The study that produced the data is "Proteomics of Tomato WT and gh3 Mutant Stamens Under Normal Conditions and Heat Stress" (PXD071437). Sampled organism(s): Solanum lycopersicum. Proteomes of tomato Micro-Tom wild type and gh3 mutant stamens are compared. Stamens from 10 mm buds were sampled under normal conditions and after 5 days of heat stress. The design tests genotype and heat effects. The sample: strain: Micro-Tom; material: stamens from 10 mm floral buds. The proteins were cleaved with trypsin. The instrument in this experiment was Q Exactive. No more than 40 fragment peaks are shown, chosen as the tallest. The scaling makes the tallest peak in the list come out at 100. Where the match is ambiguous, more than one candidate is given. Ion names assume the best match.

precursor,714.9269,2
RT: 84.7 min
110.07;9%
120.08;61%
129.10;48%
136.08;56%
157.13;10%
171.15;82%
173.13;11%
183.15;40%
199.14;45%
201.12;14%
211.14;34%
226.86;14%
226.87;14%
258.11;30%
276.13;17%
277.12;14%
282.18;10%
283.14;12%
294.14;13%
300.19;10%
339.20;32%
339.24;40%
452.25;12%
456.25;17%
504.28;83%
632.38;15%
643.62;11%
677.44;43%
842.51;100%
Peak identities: {"294.14": "y2 +QF", "504.28": "y4 +PL", "632.38": "y5 +K", "842.51": "y7 +PI", "199.14": "b2 +VV", "300.19": "b3 +T", "276.13": "y2-H2O", "277.12": "y2-NH3", "282.18": "b3-H2O", "456.25": "b5-H2O", "171.15": "a2", "173.13": "int VT-CO", "183.15": "int IP-CO", "201.12": "int VT", "211.14": "int IP", "339.20": "int PLQ", "339.24": "int PIK", "677.44": "int PIKPLQ", "120.08": "imm F"}
Possible identities:
* VVTSSIPIKPLQF - 99%
PTMs: none
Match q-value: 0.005
Residues whose order the peaks leave open: S4-I6, P7-I8, P10-L11, Q12-F13